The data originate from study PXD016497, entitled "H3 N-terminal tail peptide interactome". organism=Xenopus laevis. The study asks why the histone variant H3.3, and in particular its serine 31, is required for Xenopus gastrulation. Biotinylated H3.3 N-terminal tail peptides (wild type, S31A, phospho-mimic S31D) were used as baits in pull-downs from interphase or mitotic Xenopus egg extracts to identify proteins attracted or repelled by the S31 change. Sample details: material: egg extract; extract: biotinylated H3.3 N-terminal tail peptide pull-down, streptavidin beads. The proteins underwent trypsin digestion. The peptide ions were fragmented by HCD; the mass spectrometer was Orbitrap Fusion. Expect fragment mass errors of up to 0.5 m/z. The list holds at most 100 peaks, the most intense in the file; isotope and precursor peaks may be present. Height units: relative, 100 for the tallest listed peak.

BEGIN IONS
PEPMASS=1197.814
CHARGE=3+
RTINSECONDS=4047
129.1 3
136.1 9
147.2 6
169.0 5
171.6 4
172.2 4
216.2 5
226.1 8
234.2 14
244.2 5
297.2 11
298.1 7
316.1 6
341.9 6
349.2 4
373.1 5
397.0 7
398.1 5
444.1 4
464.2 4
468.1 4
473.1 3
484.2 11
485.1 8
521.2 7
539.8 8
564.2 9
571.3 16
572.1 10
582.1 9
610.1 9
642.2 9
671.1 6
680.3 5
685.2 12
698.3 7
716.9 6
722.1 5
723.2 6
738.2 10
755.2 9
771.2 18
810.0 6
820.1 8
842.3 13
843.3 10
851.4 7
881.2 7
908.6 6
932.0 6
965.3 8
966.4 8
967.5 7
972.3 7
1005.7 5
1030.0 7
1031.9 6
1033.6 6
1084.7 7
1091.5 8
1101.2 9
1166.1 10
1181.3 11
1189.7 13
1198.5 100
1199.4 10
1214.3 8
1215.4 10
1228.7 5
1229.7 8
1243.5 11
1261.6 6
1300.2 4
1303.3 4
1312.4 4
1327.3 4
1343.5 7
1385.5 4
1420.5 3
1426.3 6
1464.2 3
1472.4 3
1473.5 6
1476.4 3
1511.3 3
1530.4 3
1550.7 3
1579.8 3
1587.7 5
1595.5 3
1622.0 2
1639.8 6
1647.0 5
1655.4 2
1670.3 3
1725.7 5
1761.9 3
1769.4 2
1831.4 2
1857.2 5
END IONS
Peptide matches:
1. NGETPQAGPIGMEGEEYDEDEENEEAEASSYSK, 99%
Mods: none; Chemical formula: C146H215N37O67S; Calculated monoisotopic mass: 3590.4275 Da; Explained intensity: 26%; Backbone bonds with an ion: 16 of 32; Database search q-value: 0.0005; Source protein: Vacuolar protein sorting-associated protein VTA1 homolog (vta1.L, Q66IX6); Residues the ladder does not order: N1-T4, P5-A7, P9-I10, G11-Y17, D18-D20, N23-E25
Interpreted peaks: y1 = 147.2 | y2 = 234.2 | y3 = 397.0 | y4 = 484.2 | y5 = 571.3 | y6 = 642.2 | y7 = 771.2 | y8 = 842.3 | y11 = 1214.3 | y12 = 1343.5 | y13 = 1472.4 | y29^2 = 1595.5 | b7 = 698.3 | b8 = 755.2 | b10 = 965.3 | b17^2 = 881.2 | b22^2 = 1189.7 | b28^2 = 1511.3 | b6-NH3 = 610.1 | b7-H2O = 680.3 | b8-NH3 = 738.2 | Imm-Y = 136.1